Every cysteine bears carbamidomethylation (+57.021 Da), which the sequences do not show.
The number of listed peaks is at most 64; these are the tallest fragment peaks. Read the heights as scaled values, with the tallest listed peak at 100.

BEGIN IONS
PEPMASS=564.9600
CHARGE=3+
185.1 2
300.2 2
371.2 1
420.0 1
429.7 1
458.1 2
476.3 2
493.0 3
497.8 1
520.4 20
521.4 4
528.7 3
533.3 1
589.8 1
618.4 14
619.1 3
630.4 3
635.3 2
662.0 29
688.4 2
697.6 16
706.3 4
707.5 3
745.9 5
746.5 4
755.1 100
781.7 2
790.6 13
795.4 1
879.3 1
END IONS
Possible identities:
- LADASGNLLAHPSNQGK (confidence 99%)
Modifications: none | Monoisotopic mass: 1691.8591 Da | Cleavages seen: 6 of 16 | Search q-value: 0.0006 | From protein: Methyl-accepting chemotaxis protein McpC (mcpC, P54576) | Neutral mass: 1691.858 Da | Cleavage: one end was not made by the enzyme | Residues whose order the peaks leave open: G6-H11, P12-K17
Ion assignments: 185.1 (b(2)), 300.2 (b(3)), 371.2 (b(4)), 618.4 (y(12)++), 630.4 (y(6)), 662.0 (y(13)++), 688.4 (y(14)-H2O++), 697.6 (y(14)++), 755.1 (y(15)++), 790.6 (y(16)++)

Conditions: Biological source: Bacillus subtilis subsp. subtilis str. 168. Conditions of this sample: strain: 168; material: cells; medium: LB; extract: anti-FLAG affinity pull-down, in-gel tryptic digest. The proteins underwent trypsin digestion. What were the spectra measured on? Q Exactive Plus. Fragment masses are of low resolution, good to about 0.5 m/z.